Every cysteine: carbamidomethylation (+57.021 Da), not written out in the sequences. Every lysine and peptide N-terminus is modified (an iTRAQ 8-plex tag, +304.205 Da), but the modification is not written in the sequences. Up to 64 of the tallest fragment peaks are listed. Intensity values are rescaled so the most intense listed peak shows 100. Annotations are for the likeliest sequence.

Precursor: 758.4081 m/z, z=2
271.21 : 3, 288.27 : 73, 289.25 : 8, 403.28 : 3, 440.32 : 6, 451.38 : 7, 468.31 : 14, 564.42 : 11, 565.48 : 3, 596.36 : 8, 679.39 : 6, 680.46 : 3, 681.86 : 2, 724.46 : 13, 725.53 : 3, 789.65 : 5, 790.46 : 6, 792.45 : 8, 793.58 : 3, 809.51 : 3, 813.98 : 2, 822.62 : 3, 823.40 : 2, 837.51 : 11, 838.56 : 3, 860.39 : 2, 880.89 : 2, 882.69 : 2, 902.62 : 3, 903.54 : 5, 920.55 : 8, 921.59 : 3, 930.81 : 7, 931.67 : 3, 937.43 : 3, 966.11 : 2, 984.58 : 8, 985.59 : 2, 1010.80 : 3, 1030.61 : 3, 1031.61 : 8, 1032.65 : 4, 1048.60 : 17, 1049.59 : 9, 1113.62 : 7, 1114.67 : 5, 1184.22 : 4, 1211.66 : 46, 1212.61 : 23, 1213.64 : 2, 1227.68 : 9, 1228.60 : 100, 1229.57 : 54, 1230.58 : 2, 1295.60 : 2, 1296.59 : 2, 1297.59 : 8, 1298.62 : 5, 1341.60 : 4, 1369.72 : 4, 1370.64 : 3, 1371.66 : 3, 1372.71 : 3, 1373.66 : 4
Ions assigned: 288.27: y2, 403.28: y3, 679.39: y5, 792.45: y6, 920.55: y7, 1048.60: y8, 468.31: b1, 596.36: b2, 724.46: b3, 837.51: b4, 984.58: b5, 1113.62: b6, 1228.60: b7, 1341.60: b8, 271.21: y2-NH3, 903.54: y7-NH3, 1030.61: y8-H2O, 1031.61: y8-NH3, 1211.66: b7-NH3, 440.32: a1, 809.51: a4, 680.46: y5 M+1, 725.53: b3 M+1, 793.58: y6 M+1, 838.56: b4 M+1, 921.59: y7 M+1, 985.59: b5 M+1, 1032.65: y8-NH3 M+1, 1049.59: y8 M+1, 1114.67: b6 M+1, 1212.61: b7-NH3 M+1, 1229.57: b7 M+1
Best hit: YQQLFEDIR (99%)
Elemental formula: C62[13C]7H106N17[15N]O20
Calculated monoisotopic mass: 1514.8036 Da
Mass error: -1.3 ppm
Bonds covered: 8 of 8
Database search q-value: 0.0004
From protein: DNA replication licensing factor MCM4 (Mcm4, A6JSR9)
Location: 819-827
Measured neutral mass: 1514.802 Da

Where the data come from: The origin of the sample is Rattus rattus. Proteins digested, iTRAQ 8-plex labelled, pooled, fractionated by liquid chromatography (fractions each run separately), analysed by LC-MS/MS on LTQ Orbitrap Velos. Proteolysis: trypsin. The instrument in this experiment was LTQ Orbitrap Velos; ions were fragmented by CID. Expect fragment mass errors of up to 0.5 m/z.